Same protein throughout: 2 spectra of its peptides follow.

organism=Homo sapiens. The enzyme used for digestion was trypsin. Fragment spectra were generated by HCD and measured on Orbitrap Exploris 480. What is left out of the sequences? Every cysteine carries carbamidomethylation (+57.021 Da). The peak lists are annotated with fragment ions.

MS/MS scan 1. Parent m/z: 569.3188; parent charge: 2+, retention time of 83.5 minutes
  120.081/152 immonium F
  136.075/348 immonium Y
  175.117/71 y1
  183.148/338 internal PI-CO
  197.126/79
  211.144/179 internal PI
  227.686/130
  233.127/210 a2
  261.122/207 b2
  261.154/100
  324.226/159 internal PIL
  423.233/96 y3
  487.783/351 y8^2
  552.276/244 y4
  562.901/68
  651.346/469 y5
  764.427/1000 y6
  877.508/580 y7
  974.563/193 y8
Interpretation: YPILVEFTR, probability 0.99

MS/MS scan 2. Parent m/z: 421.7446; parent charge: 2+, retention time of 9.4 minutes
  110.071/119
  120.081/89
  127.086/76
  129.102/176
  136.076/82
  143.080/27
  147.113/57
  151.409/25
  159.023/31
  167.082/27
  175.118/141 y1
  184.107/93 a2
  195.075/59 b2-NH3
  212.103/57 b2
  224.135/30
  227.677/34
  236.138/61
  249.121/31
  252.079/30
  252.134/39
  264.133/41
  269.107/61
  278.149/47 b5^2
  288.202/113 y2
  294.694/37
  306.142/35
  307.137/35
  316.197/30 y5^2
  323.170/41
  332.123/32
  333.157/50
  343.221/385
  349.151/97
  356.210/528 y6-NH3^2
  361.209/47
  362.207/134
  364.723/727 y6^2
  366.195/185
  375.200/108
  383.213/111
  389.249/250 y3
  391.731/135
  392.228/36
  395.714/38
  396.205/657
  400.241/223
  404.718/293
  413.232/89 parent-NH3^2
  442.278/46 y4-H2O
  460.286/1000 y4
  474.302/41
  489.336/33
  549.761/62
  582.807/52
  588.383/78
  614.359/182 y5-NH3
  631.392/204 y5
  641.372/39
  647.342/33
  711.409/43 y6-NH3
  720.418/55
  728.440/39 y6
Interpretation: NPK[Carbamyl]ATLR, probability 0.90

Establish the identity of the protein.
Hypoxia up-regulated protein 1 (HYOU1, Q9Y4L1).

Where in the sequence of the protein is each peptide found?
NPKATLR (92-98), YPILVEFTR (443-451).

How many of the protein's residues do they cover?
The coverage comes to 16 of 999 residues, or 2%.